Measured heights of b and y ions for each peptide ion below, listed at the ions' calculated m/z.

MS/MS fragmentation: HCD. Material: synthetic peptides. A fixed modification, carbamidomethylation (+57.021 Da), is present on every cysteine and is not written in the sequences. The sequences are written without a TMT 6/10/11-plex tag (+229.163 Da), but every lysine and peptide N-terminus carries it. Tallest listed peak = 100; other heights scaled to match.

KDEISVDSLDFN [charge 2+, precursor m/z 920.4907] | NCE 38
133.0608;2% = y1,
280.1292;2% = y2,
565.8447;12% = b6^2+,
587.4281;3% = b1,
623.3582;100% = b7^2+,
666.8742;35% = b8^2+,
702.4550;10% = b2,
723.4162;5% = b9^2+,
780.9297;50% = b10^2+,
831.4976;9% = b3,
854.4639;1% = b11^2+,
944.5817;6% = b4,
1031.6138;5% = b5,
1130.6821;2% = b6,
1245.7091;9% = b7,
1332.7411;3% = b8,
1560.8522;2% = b10

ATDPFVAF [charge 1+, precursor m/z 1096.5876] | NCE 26
301.2073;4% = b1,
402.2550;6% = b2,
517.2819;100% = b3,
580.3130;4% = y5,
614.3347;2% = b4,
761.4031;19% = b5,
796.3876;1% = y7,
860.4716;47% = b6,
931.5087;36% = b7

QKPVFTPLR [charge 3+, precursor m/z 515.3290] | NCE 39
120.0811;7% = immonium F,
175.1190;98% = y1,
288.2030;3% = y2,
358.2470;73% = b2^2+,
385.2558;15% = y3,
406.7733;6% = b3^2+,
456.3076;54% = b4^2+,
486.3035;9% = y4,
529.8418;73% = b5^2+,
580.3656;100% = b6^2+,
593.8791;29% = y8^2+,
628.8920;3% = b7^2+,
633.3719;18% = y5,
685.4340;25% = b8^2+,
715.4867;6% = b2,
732.4403;7% = y6,
829.4930;51% = y7,
1058.6763;2% = b5,
1159.7240;3% = b6

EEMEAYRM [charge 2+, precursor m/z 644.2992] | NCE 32
150.0583;8% = y1,
306.1594;4% = y2,
359.2128;19% = b1,
469.2228;4% = y3,
488.2554;31% = b2,
540.2599;40% = y4,
569.7737;56% = b7^2+,
619.2959;25% = b3,
669.3025;12% = y5,
748.3385;80% = b4,
800.3430;25% = y6,
819.3756;100% = b5,
929.3856;31% = y7,
982.4389;32% = b6

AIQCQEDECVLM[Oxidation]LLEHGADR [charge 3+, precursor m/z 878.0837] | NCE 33
175.1190;57% = y1,
278.1353;14% = y5^2+,
290.1459;10% = y2,
301.2073;15% = b1,
399.1987;9% = y7^2+,
414.2914;63% = b2,
418.2045;56% = y4,
455.7407;19% = y8^2+,
529.2584;28% = y9^2+,
542.3500;98% = b3,
555.2634;100% = y5,
585.8004;19% = y10^2+,
684.3060;88% = y6,
702.3806;45% = b4,
715.3500;11% = y12^2+,
797.3900;89% = y7,
830.4392;55% = b5,
910.4741;89% = y8,
959.4818;58% = b6,
1057.5095;50% = y9,
1074.5087;46% = b7,
1170.5936;46% = y10,
1203.5513;47% = b8,
1269.6620;11% = y11,
1363.5819;25% = b9,
1462.6504;18% = b10

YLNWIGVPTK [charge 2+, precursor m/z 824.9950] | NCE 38
376.2757;23% = y1,
393.2336;35% = b1,
477.3234;5% = y2,
506.3176;20% = b2,
574.3762;100% = y3,
620.3605;37% = b3,
673.4446;6% = y4,
730.4661;25% = y5,
806.4398;24% = b4,
843.5501;10% = y6,
919.5239;12% = b5,
976.5453;23% = b6,
1029.6294;4% = y7,
1075.6138;12% = b7,
1143.6724;3% = y8,
1256.7565;2% = y9

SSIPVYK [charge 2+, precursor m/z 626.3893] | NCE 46
317.2022;37% = b1,
376.2757;22% = y1,
404.2343;100% = b2,
517.3184;31% = b3,
539.3391;35% = y2,
614.3711;4% = b4,
638.4075;8% = y3,
713.4395;4% = b5,
735.4603;31% = y4,
848.5443;1% = y5

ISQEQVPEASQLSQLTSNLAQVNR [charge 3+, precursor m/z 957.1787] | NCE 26
175.1190;8% = y1,
289.1619;23% = y2,
388.2303;15% = y3,
516.2889;15% = y4,
587.3260;15% = y5,
814.4530;8% = y7,
815.4460;15% = b5,
901.4850;23% = y8,
914.5145;100% = b6,
1002.5327;31% = y9,
1115.6167;15% = y10,
1211.6470;8% = b9,
1243.6753;8% = y11,
1330.7074;15% = y12,
1539.8217;8% = b12

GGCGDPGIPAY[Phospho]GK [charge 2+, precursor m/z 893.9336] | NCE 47
287.1917;14% = b1,
344.2131;12% = b2,
376.2757;15% = y1,
433.2972;19% = y2,
504.2438;13% = b3,
561.2653;13% = b4,
676.2922;100% = b5,
747.3640;4% = y4,
773.3450;5% = b6,
830.3664;23% = b7,
844.4167;19% = y5,
943.4505;4% = b8,
957.5008;1% = y6,
1111.5404;2% = b10

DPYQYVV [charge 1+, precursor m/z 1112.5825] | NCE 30
345.1971;100% = b1,
442.2499;10% = b2,
508.2766;2% = y4,
605.3132;29% = b3,
733.3718;76% = b4,
768.3926;12% = y6,
896.4351;72% = b5,
995.5035;45% = b6

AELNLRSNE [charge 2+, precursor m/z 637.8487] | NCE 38
148.0604;7% = y1,
262.1034;9% = y2,
301.2073;50% = b1,
349.1354;9% = y3,
430.2499;64% = b2,
463.7847;49% = b6^2+,
505.2365;8% = y4,
507.3007;8% = b7^2+,
543.3340;39% = b3,
564.3221;34% = b8^2+,
618.3206;8% = y5,
657.3769;100% = b4,
732.3635;12% = y6,
770.4610;41% = b5,
845.4476;40% = y7,
974.4902;26% = y8

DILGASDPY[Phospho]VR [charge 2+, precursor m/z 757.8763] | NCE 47
175.1190;54% = y1,
274.1874;8% = y2,
345.1971;100% = b1,
458.2812;26% = b2,
517.2170;1% = y3,
571.3653;14% = b3,
614.2698;85% = y4,
628.3867;16% = b4,
699.4238;6% = b5,
786.4559;3% = b6,
901.4828;10% = b7